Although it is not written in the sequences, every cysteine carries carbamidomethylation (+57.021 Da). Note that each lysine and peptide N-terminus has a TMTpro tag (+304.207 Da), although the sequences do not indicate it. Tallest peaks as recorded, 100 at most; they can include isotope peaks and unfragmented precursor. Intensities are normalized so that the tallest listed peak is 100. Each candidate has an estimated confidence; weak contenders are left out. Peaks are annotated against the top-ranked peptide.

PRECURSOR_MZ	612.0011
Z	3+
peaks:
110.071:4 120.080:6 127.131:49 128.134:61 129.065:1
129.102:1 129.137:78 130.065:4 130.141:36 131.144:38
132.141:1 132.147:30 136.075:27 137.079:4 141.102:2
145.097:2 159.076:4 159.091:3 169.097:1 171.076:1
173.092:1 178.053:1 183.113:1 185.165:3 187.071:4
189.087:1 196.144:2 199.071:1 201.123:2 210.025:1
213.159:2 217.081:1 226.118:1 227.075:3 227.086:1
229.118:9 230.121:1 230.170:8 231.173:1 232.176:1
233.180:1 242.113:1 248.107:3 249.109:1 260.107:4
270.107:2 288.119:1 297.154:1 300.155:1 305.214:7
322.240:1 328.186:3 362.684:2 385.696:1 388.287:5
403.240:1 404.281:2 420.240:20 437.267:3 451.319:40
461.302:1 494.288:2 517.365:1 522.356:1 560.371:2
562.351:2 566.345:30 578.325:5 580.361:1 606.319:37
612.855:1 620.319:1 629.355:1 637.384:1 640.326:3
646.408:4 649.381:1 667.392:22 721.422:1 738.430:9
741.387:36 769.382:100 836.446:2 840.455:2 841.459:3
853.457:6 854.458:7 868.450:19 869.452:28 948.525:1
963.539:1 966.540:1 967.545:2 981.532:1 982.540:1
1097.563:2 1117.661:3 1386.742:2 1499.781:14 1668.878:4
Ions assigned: reporter at 127.13, reporter at 128.13, reporter at 129.14, reporter at 130.14, reporter at 131.14, reporter at 132.14, reporter at 132.15, imm(Y) at 136.08, imm(Y) M+1 at 137.08, int AT-CO at 145.10, int DA-CO at 159.08, imm(W) at 159.09, int AT at 173.09, int VI-CO at 185.17, int DA at 187.07, int TD-CO at 189.09, int TD-H2O at 199.07, int ID-CO at 201.12, int VI at 213.16, int TD at 217.08, int ID at 229.12, int ID M+1 at 230.12, int DAT-H2O at 270.11, int DAT at 288.12, int IDA at 300.16, cleaved tag at 305.21, int VID at 328.19, b(1)+ at 420.24, y(1)+ at 451.32, y(2)+ at 566.35, a(2)+ at 578.33, b(2)+ at 606.32, y(3)-H2O+ at 649.38, y(3)+ at 667.39, y(4)+ at 738.43, a(3)+ at 741.39, b(3)+ at 769.38, a(4)+ at 840.46, y(5)+ at 853.46, b(4)+ at 868.45, y(6)-H2O+ at 948.53, y(6)+ at 966.54, b(5)+ at 981.53
Peptide call: DWYVIDATDK
Match confidence: 99%
Mods: only the fixed ones
Chemical formula: C72[13C]14H130N14[15N]4O25
Share of listed intensity explained: 81%
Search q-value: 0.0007

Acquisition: The digestion used trypsin. These spectra were measured on Orbitrap Exploris 480. Peaks come from MaxQuant's processed lists, in which most multiply charged fragments are given as 1+.